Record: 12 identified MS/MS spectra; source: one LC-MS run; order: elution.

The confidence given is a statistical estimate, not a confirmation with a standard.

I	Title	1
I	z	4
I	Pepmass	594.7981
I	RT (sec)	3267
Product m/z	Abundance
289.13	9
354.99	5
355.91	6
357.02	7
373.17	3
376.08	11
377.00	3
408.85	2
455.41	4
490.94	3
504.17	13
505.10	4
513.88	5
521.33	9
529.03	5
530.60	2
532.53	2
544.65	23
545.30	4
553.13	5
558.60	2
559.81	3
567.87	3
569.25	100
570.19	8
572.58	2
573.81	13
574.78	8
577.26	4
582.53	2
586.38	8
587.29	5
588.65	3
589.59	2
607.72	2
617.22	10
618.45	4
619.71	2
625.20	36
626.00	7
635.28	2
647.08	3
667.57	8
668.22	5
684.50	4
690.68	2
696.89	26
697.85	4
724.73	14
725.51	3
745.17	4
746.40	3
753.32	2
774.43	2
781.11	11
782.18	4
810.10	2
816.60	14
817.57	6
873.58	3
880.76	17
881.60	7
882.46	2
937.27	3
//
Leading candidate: RDEAEKTPVGGC(+57.02)FLAQLQSGGR
Confidence: 0.99
Could also be: none
What each peak is:
289.13 → y3
376.08 → y4
377.00 → y4+i
504.17 → y5
505.10 → y5+i
544.65 → b15^3
617.22 → y6
625.20 → b17^3
667.57 → b18^3 or y13-17^2
724.73 → b13^2
781.11 → b14^2
816.60 → b15^2
880.76 → b16^2

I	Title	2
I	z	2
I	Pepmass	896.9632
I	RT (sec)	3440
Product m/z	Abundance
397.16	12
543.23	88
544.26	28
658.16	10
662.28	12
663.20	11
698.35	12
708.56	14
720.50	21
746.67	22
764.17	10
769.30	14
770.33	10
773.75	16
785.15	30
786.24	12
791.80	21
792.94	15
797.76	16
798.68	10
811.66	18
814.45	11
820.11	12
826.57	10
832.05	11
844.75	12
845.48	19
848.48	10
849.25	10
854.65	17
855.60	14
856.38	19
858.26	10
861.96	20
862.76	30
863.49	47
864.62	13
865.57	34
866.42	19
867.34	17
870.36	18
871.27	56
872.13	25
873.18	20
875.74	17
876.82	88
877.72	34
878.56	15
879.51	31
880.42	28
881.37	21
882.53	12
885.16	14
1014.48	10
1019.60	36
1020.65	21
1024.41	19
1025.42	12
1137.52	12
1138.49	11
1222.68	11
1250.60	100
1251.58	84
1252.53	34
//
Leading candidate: (-17.03)-QHEVFERDIIPLGEK
Confidence: 0.85
Could also be: none
What each peak is:
543.23 → y5
544.26 → y5+i
708.56 → y12^2
769.30 → y7
1024.41 → b8
1025.42 → b8+i
1137.52 → b9
1250.60 → b10
1251.58 → b10+i

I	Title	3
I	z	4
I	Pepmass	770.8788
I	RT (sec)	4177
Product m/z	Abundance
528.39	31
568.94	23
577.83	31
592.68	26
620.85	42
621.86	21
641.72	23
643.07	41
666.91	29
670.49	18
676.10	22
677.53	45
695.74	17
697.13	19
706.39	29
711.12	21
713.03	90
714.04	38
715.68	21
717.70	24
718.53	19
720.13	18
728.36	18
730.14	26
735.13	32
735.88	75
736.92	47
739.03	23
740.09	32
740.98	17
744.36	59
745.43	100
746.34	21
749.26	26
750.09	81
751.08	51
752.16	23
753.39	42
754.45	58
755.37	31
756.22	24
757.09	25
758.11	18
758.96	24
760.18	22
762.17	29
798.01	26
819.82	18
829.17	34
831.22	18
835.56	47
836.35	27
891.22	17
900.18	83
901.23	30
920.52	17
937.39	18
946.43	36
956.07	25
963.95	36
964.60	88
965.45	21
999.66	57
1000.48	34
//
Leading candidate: YSHTSLSC(+57.02)FAQENMAIGKPDLIIEMPK
Confidence: 0.99
Could also be: none
What each peak is:
577.83 → b10^2
706.39 → b12^2
713.03 → y13^2
829.17 → b14^2
835.56 → y15^2
900.18 → y16^2
963.95 → y17^2
999.66 → y18^2

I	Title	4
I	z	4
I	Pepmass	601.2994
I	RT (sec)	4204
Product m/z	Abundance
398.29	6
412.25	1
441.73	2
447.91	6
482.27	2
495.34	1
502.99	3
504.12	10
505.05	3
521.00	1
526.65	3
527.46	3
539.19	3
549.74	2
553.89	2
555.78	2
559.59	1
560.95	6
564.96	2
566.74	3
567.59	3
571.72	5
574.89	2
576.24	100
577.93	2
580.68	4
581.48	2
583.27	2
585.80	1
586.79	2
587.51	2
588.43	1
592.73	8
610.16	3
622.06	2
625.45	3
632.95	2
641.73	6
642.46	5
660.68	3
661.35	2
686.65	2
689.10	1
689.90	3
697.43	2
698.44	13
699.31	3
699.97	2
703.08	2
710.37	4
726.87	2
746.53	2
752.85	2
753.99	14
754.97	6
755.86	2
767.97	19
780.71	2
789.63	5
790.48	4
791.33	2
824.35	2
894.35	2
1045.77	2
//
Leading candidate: EGHVDTALALLEKEASQAC(+57.02)MTK
Confidence: 0.99
Could also be: none
What each peak is:
539.19 → y4
560.95 → b11^2
610.16 → y5
625.45 → b12^2
698.44 → y12^2
710.37 → b7
753.99 → b14^2
789.63 → b15^2
894.35 → b9

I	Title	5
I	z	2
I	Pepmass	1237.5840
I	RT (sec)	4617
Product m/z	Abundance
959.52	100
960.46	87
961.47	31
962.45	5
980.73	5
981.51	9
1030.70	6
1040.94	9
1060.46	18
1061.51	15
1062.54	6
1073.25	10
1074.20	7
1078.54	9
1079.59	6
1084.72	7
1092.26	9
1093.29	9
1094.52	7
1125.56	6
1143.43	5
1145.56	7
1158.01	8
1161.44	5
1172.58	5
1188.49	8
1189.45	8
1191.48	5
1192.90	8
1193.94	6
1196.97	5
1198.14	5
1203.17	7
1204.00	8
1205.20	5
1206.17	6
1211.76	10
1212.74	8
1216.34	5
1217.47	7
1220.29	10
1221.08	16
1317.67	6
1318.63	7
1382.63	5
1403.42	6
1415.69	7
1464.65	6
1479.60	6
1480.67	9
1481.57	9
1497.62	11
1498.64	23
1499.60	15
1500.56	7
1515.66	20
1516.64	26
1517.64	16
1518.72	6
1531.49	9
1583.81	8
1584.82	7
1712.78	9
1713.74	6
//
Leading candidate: LSTNLSFSC(+57.02)FEQTPPENSFLR
Confidence: 0.90
Could also be: none
What each peak is:
959.52 → y8
1060.46 → y9
1188.49 → y10
1317.67 → y11
1464.65 → y12
1497.62 → b13-18
1498.64 → b13-17
1499.60 → b13-17+i
1515.66 → b13

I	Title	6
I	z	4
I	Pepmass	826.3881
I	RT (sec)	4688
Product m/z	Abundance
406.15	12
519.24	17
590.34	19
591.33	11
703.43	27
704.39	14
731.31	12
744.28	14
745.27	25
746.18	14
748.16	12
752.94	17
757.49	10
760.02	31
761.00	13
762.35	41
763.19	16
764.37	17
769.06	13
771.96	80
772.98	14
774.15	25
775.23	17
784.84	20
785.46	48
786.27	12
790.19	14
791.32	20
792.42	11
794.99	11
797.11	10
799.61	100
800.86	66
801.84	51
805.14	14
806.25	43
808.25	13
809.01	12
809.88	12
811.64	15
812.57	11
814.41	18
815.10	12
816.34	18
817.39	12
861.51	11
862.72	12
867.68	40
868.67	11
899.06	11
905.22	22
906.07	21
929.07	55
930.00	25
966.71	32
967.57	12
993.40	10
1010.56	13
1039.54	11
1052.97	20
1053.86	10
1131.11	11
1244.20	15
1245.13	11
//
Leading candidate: IRLEEVDDADDYDNRESGC(+57.02)SFLLALMQK
Confidence: 0.90
Could also be: none
What each peak is:
406.15 → y3
519.24 → y4
590.34 → y5
703.43 → y6
704.39 → y6+i
816.34 → y7
817.39 → y7+i
867.68 → b22^3
929.07 → b24^3
966.71 → b25^3
1244.20 → b21^2

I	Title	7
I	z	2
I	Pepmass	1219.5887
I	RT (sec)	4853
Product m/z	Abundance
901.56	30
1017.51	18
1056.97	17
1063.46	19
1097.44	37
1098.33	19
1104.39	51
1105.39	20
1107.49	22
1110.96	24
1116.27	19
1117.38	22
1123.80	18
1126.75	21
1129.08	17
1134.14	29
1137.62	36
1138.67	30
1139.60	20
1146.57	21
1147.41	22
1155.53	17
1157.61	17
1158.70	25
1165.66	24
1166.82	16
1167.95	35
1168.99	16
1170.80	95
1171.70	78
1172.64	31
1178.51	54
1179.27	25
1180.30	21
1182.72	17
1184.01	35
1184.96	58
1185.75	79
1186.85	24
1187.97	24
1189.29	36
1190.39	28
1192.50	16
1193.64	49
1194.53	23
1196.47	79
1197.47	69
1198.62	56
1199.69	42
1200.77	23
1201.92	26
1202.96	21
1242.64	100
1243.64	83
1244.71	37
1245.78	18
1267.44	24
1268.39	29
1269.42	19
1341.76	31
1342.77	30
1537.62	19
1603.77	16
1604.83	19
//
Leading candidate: GKEEEFDFDVPEDLGPLQFVK
Confidence: 0.90
Could also be: none
What each peak is:
901.56 → y8
1097.44 → b9
1098.33 → b9+i
1178.51 → b10-18
1196.47 → b10
1197.47 → b10+i
1242.64 → y11
1243.64 → y11+i
1341.76 → y12
1342.77 → y12+i
1537.62 → b13
1603.77 → y14
1604.83 → y14+i

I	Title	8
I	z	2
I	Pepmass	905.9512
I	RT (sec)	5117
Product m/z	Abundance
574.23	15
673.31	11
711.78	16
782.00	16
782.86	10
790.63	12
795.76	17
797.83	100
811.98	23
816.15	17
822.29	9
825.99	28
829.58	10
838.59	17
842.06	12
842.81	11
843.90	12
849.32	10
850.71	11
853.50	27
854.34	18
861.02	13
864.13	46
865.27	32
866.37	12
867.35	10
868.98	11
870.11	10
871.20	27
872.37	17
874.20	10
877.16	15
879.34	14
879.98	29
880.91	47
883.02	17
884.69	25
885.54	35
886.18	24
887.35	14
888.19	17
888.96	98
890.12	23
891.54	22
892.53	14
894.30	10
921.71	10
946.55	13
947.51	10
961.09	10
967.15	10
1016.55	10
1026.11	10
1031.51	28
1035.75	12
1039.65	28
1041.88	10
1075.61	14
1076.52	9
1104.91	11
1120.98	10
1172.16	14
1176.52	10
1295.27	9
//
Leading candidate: TFEEQTEC(+57.02)IVNSLLK
Confidence: 0.90
Could also be: none
What each peak is:
574.23 → y5
673.31 → y6
782.00 → y13^2
946.55 → y8
947.51 → y8+i
1075.61 → y9
1076.52 → y9+i
1176.52 → y10

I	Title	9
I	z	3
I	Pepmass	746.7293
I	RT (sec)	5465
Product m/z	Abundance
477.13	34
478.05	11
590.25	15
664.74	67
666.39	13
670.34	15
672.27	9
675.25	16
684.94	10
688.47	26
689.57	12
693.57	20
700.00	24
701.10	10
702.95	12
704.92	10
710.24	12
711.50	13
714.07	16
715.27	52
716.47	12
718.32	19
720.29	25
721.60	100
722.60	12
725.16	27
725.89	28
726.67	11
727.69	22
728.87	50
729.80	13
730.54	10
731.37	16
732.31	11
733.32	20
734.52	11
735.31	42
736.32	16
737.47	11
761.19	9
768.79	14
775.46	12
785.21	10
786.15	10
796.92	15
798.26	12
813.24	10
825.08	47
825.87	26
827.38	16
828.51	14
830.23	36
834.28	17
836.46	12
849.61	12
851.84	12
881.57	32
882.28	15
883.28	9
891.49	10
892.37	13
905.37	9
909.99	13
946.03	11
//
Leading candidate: AALTEVSLGSIYQAMILGADSK
Confidence: 0.90
Could also be: none
What each peak is:
477.13 → y5
478.05 → y5+i
590.25 → y6
672.27 → b7
702.95 → b14^2
825.08 → b16^2
881.57 → b17^2
905.37 → y9
909.99 → b18^2

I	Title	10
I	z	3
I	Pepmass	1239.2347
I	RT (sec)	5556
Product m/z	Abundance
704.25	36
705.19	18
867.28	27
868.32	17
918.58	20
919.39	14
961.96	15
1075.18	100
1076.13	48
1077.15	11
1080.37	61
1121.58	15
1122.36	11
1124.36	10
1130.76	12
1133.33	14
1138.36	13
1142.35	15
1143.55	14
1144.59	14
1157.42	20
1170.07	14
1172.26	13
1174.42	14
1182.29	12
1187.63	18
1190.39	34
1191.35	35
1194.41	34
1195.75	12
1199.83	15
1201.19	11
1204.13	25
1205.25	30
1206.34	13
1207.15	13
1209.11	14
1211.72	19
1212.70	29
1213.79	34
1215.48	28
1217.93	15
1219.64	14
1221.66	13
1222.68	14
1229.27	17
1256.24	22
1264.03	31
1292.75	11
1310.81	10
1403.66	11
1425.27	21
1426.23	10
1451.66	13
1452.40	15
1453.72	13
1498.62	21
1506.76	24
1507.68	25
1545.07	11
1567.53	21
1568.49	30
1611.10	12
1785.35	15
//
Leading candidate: EEKEIADFDIFDDPESPFSTFNFQYPNQAFK
Confidence: 0.90
Could also be: none
What each peak is:
704.25 → y6
705.19 → y6+i
867.28 → y7
868.32 → y7+i
918.58 → y15^2
961.96 → y16^2
1075.18 → y18^2
1142.35 → y9
1157.42 → b20^2
1190.39 → b10
1264.03 → y21^2
1403.66 → y11
1425.27 → b24^2
1452.40 → b12
1506.76 → b25^2
1567.53 → b13
1785.35 → b30^2

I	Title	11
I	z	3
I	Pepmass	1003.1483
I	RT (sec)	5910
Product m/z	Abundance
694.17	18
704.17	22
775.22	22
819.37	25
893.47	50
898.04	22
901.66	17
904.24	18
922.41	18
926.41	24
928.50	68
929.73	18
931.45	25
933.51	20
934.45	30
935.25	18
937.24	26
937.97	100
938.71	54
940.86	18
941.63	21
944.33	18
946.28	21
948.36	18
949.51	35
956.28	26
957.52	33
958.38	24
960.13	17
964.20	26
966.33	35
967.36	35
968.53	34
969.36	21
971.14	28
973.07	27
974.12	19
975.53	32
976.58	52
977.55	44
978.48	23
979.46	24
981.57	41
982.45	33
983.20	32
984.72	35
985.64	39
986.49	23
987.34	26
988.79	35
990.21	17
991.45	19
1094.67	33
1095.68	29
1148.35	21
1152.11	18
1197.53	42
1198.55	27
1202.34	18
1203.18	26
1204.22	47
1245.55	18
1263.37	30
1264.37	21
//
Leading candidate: LKETYALFQFFQDLDDEEAWIEEK
Confidence: 0.90
Could also be: none
What each peak is:
704.17 → y5
775.22 → y6
819.37 → b7
904.24 → y7
948.36 → b8-18 or y15-18^2
957.52 → y15^2
966.33 → b8
1094.67 → y17^2 or b9
1148.35 → y9
1263.37 → y10
1264.37 → y10+i

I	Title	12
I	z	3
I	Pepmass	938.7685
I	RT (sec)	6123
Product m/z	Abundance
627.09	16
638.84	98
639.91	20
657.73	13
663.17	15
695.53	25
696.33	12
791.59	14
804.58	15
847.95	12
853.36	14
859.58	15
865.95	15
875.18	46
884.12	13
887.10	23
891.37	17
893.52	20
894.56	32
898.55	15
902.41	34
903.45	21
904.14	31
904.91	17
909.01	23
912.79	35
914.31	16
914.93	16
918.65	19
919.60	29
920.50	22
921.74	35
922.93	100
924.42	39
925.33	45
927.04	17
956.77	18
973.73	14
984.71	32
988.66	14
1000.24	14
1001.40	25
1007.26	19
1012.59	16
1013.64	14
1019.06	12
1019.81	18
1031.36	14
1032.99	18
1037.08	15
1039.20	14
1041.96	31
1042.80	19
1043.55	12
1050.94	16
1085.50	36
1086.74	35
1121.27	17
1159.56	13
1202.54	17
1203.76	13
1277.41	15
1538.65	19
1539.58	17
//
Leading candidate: (-17.03)-QLGESFSGIYC(+57.02)SLLPLGC(+57.02)WSADSQR
Confidence: 0.90
Could also be: none
What each peak is:
638.84 → y11^2
663.17 → y6
695.53 → y12^2
875.18 → b16^2
894.56 → b17-18^2
902.41 → b9
1041.96 → y18^2
1085.50 → y19^2
1202.54 → y21^2
1538.65 → b14
1539.58 → b14+i

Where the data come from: Digestion was done with trypsin. Fragmented by CID. The fragment scans are low resolution (about ±0.5 m/z).